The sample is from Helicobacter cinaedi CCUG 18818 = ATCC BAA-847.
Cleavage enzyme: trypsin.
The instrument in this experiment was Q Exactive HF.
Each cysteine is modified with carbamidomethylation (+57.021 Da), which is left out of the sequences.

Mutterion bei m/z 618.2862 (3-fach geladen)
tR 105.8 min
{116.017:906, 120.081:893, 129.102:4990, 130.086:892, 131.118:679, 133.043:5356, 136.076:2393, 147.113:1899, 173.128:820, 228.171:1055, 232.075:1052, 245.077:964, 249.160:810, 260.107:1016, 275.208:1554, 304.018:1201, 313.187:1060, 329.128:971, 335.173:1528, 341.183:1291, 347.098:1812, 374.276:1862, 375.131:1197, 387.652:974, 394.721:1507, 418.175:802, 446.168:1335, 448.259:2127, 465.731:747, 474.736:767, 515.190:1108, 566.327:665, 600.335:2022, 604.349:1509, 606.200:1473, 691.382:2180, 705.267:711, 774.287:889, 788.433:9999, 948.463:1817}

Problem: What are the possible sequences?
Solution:
#1 ACDVCVSLCPSGVLGMK: very high

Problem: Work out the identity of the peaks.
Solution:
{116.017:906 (?), 120.081:893 (?), 129.102:4990 (y1-18), 130.086:892 (y1-17), 131.118:679 (?), 133.043:5356 (C(cam) immonium), 136.076:2393 (?), 147.113:1899 (y1), 173.128:820 (?), 228.171:1055 (?), 232.075:1052 (b2), 245.077:964 (?), 249.160:810 (?), 260.107:1016 (int. VC), 275.208:1554 (?), 304.018:1201 (?), 313.187:1060 (?), 329.128:971 (?), 335.173:1528 (y3), 341.183:1291 (int. PSGV), 347.098:1812 (b3), 374.276:1862 (?), 375.131:1197 (int. CDV), 387.652:974 (?), 394.721:1507 (y8(2+)), 418.175:802 (a4), 446.168:1335 (b4), 448.259:2127 (y4), 465.731:747 (y9-18(2+)), 474.736:767 (y9(2+)), 515.190:1108 (?), 566.327:665 (?), 600.335:2022 (?), 604.349:1509 (y6), 606.200:1473 (b5), 691.382:2180 (y7), 705.267:711 (b6), 774.287:889 (b7-18), 788.433:9999 (y8), 948.463:1817 (y9)}

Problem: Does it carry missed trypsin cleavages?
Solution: None.

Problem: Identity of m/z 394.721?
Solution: At m/z 394.721: y8(2+), corresponding to the last 8 residues (PSGVLGMK), charge 2+.